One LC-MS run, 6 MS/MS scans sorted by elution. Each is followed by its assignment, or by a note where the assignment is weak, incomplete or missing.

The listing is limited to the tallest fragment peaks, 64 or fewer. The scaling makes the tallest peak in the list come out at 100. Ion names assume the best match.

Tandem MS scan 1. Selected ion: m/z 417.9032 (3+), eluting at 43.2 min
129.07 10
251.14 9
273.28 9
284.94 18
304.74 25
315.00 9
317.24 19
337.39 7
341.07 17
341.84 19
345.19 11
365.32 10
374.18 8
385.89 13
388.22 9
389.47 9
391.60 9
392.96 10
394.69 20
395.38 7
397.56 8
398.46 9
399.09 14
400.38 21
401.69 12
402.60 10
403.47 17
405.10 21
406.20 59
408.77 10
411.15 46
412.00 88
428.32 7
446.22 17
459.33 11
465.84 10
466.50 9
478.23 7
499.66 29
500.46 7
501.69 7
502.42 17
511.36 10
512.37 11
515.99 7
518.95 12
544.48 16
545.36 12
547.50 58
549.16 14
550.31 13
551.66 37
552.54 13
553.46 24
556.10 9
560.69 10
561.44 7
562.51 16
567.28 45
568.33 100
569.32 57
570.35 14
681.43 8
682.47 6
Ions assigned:
- y(3), 317.24
- y(4), 446.22
- y(5)++, 273.28
- y(6)++, 337.39
- y(7)++, 401.69
- y(8)++, 465.84
- y(9)++, 547.50
- b(10)++, 553.46
- y(1)-H2O, 129.07
- y(4)-H2O, 428.32
- b(9)-H2O++, 515.99
- p-H2O+++, 412.00
Possible sequences:
1. GTYKEKVEIGK, high, 98%

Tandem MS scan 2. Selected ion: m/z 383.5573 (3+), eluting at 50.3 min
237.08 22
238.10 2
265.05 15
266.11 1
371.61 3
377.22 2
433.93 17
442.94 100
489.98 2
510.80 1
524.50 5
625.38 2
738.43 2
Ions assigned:
- y(7)++, 442.94
- y(8)++, 524.50
- b(2), 265.05
- y(7)-H2O++, 433.93
- a(2), 237.08
Possible sequences:
1. TYLGRPWKK, medium, 70%

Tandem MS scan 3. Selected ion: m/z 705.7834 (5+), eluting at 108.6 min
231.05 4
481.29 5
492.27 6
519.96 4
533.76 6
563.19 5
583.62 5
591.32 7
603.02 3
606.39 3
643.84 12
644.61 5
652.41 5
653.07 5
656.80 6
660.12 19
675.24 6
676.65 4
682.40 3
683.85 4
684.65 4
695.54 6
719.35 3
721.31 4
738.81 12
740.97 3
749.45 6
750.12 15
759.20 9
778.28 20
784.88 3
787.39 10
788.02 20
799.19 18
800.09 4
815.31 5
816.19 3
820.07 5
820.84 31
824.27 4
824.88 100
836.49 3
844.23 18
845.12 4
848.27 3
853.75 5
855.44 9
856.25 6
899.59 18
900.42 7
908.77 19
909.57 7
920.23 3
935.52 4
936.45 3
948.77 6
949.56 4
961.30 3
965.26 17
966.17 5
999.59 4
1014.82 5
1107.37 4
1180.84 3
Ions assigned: none
Possible sequences: unknown

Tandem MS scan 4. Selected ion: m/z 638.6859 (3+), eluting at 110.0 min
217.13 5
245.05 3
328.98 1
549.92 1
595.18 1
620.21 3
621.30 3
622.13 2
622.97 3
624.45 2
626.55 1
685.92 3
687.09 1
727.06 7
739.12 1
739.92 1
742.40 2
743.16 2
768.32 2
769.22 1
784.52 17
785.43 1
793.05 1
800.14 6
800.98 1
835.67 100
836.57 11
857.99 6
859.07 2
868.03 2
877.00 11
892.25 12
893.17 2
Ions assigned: none
Possible sequences: unassigned

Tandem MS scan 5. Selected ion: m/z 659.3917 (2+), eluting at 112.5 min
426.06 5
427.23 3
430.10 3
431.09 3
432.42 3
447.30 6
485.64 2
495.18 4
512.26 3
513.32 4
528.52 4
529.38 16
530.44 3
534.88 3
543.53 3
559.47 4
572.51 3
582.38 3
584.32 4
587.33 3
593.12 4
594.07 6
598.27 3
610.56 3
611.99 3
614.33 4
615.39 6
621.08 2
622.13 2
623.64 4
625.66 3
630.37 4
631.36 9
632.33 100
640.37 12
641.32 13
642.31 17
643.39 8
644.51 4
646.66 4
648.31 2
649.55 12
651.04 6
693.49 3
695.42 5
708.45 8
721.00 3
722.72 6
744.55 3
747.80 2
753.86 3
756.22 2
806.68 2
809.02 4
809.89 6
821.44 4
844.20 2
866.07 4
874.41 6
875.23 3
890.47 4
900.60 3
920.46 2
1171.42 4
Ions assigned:
- y(6), 708.45
- y(7), 821.44
- y(8), 920.46
- y(11)++, 631.36
- b(7)-H2O, 649.55
Possible sequences:
1. GLLNVLGEYVIK, low, 50%
2. RLRASYLPVSR, very low, 10%
Another sequence also explains some of the peaks.

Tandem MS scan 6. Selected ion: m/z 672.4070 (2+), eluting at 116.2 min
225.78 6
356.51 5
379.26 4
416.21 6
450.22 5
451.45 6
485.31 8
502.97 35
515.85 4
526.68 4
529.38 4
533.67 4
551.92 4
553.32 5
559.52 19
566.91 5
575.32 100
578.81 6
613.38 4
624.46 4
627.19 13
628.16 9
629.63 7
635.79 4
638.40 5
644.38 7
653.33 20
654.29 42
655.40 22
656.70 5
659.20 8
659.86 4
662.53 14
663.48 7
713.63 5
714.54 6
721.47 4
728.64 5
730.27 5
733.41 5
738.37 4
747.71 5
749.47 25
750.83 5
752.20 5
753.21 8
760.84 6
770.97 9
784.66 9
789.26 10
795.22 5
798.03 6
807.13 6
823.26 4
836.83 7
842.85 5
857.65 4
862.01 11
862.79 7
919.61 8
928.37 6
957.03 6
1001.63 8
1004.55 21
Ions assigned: none
Possible sequences: unknown

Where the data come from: Source species: Lathyrus oleraceus. Roots ground frozen, phenol extraction with methanol/ammonium acetate precipitation, TCEP/iodoacetamide, trypsin digestion, C18 stage-tip cleanup; label-free nanoLC (PepMap C18) DDA on LTQ-Orbitrap XL. Conditions of this sample: strain: k-3358 (low responsive); material: root; treatment: non-inoculated control; time: 4 weeks growth; medium: non-sterile soil. Proteolysis was carried out with trypsin. Ion dissociation was performed by CID. Fragment masses are of low resolution, good to about 0.5 m/z.